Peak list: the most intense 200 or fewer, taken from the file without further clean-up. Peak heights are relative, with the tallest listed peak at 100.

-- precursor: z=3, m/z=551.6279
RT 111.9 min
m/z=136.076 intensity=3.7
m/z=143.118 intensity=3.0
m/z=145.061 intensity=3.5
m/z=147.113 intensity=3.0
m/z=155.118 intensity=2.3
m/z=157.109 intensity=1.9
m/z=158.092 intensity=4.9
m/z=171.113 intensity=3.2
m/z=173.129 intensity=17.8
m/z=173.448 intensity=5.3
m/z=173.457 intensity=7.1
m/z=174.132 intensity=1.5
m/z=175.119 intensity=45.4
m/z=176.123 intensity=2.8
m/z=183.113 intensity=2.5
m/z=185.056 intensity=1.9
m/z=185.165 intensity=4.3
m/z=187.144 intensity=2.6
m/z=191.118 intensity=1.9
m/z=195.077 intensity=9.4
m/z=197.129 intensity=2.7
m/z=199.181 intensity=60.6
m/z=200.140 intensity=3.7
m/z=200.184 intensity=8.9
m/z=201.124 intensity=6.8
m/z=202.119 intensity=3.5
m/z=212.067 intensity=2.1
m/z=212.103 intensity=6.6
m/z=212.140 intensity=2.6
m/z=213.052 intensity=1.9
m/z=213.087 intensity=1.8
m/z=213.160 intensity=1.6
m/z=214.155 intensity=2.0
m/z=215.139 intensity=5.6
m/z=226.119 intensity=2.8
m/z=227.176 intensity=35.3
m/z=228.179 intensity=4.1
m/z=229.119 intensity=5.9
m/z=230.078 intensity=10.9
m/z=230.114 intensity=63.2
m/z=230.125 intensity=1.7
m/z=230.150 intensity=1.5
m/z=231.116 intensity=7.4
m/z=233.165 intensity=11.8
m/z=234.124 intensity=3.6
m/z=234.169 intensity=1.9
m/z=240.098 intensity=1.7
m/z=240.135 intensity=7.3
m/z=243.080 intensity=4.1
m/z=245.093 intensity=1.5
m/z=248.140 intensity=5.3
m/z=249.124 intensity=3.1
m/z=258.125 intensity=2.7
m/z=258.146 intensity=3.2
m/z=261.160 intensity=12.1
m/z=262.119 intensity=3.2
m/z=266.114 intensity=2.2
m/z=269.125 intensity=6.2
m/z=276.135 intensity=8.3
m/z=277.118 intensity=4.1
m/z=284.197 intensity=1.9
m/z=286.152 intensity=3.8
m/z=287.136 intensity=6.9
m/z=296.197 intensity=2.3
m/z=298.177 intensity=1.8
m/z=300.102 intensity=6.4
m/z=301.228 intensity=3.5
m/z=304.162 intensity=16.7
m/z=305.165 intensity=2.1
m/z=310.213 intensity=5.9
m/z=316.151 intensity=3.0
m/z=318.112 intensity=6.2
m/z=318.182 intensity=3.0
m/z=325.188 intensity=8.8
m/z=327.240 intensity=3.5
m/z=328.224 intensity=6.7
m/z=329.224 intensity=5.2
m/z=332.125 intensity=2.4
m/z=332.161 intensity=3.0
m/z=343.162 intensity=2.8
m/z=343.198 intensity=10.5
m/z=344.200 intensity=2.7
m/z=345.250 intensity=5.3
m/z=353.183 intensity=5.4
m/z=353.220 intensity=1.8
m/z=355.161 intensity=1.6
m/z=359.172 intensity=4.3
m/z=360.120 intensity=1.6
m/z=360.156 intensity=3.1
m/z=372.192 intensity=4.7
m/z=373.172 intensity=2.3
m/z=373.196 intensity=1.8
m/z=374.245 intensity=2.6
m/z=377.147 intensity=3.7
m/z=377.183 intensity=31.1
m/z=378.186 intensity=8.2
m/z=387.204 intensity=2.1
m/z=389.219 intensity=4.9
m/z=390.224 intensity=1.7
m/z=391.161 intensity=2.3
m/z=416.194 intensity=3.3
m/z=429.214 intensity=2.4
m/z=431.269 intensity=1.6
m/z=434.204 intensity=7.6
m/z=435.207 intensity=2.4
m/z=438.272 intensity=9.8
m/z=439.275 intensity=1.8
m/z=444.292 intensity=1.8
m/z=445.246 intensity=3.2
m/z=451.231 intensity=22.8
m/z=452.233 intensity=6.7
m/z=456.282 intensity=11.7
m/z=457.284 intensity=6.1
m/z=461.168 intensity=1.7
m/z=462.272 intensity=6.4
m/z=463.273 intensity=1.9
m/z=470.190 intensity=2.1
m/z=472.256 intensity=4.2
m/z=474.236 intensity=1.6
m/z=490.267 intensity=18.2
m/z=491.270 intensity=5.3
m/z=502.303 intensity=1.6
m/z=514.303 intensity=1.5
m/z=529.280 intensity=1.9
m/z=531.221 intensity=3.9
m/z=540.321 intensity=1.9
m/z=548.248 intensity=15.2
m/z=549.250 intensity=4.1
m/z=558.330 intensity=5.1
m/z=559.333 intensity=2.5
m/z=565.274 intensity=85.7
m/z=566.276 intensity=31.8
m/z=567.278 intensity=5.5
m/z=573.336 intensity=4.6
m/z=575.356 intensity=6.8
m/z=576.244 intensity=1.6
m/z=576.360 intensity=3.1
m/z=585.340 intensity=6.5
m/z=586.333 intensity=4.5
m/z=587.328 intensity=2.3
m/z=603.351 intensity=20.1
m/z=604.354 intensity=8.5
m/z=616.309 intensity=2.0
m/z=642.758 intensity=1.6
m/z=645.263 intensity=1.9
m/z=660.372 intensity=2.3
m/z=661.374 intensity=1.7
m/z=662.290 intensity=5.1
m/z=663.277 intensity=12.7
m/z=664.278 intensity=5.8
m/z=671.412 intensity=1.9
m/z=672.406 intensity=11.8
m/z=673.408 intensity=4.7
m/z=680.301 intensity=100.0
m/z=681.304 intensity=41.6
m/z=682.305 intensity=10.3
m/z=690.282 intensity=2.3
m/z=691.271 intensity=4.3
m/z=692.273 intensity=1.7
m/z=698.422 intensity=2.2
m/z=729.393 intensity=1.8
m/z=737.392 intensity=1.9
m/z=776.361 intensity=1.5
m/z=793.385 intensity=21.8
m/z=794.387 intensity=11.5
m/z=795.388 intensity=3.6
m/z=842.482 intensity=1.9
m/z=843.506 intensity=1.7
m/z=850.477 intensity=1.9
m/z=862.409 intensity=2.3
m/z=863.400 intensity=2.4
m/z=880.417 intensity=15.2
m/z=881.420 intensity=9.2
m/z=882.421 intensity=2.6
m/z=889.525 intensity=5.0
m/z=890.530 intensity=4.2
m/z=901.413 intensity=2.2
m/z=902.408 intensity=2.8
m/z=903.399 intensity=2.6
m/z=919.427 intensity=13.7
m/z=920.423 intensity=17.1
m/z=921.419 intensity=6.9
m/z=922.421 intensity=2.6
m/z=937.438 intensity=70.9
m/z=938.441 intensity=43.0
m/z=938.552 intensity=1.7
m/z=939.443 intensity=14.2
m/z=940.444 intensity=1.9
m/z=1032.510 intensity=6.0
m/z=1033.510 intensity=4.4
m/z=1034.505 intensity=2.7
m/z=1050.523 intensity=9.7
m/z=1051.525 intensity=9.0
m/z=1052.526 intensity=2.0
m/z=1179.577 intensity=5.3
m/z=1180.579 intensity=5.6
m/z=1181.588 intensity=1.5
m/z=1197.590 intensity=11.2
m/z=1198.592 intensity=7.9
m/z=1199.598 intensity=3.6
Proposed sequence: IITQFLGSLDNFER
Estimated probability: 99%
Elemental formula: C75H117N19O23; Monoisotopic mass: 1651.8570 Da; Error: +3.0 ppm; Intensity explained: 81%; Source protein: Protein GrpE (grpE, Q8RH07); Residues: 97-110; Protein's organism: Fusobacterium nucleatum; Precursor neutral mass: 1651.862 Da; Stretches of unproven order: none
Labelled peaks:
143.118  int LG-CO
145.061  int GS
157.109  y1-H2O
158.092  y1-NH3
171.113  int LG
173.129  int SL-CO
174.132  int SL-CO isotope
175.119  y1
176.123  y1 isotope
183.113  int SL-H2O
187.144  int IT-CO
197.129  int IT-H2O
199.181  a2
200.184  a2 isotope
201.124  int SL
202.119  int TQ-CO
212.103  int TQ-H2O
215.139  int IT
226.119  y3++
227.176  b2
228.179  b2 isotope
229.119  int LD
230.078  int DN
230.114  int TQ
231.116  int TQ isotope
233.165  int FL-CO
234.124  int NF-CO
234.169  int FL-CO isotope
240.135  int LGS-H2O
248.140  int QF-CO
249.124  int FE-CO
258.146  int LGS
261.160  int FL
262.119  int NF
276.135  int QF
277.118  int FE
286.152  y2-H2O
287.136  y2-NH3
304.162  y2
305.165  y2 isotope
310.213  b3-H2O
316.151  int SLD
318.182  int FLG
325.188  int ITQ-H2O
328.224  b3
343.162  int LDN
343.198  int ITQ
344.200  int ITQ isotope
359.172  int TQF-H2O
373.172  int GSLD
377.147  int DNF
377.183  int TQF
378.186  int TQF isotope
389.219  int QFL
390.224  int QFL isotope
391.161  int NFE
434.204  y3-NH3
435.207  y3-NH3 isotope
438.272  b4-H2O
439.275  b4-H2O isotope
451.231  y3
452.233  y3 isotope
456.282  b4
457.284  b4 isotope
490.267  int ITQF
491.270  int ITQF isotope
548.248  y4-NH3
549.250  y4-NH3 isotope
565.274  y4
566.276  y4 isotope
567.278  y4 2nd isotope
575.356  a5
576.360  a5 isotope
585.340  b5-H2O
603.351  b5
604.354  b5 isotope
662.290  y5-H2O
663.277  y5-NH3
664.278  y5-NH3 isotope
680.301  y5
681.304  y5 isotope
682.305  y5 2nd isotope
698.422  b6-H2O
776.361  y6-NH3
793.385  y6
794.387  y6 isotope
795.388  y6 2nd isotope
842.482  b8-H2O
862.409  y7-H2O
880.417  y7
881.420  y7 isotope
882.421  y7 2nd isotope
919.427  y8-H2O
937.438  y8
938.441  y8 isotope
939.443  y8 2nd isotope
940.444  y8 3rd isotope
1032.510  y9-H2O
1033.510  y9-H2O isotope
1034.505  y9-H2O 2nd isotope
1050.523  y9
1051.525  y9 isotope
1052.526  y9 2nd isotope
1179.577  y10-H2O
1180.579  y10-H2O isotope
1181.588  y10-H2O 2nd isotope
1197.590  y10
1198.592  y10 isotope
1199.598  y10 2nd isotope

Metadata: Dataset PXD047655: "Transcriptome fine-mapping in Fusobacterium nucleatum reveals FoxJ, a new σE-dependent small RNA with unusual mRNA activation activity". Source organism: Fusobacterium nucleatum subsp. nucleatum ATCC 23726. The sample: strain: ATCC 23726; material: cells; genome: NZ_CP028109.1. For digestion, trypsin was used. Peptides were fragmented with HCD and the spectra were recorded on Orbitrap Fusion.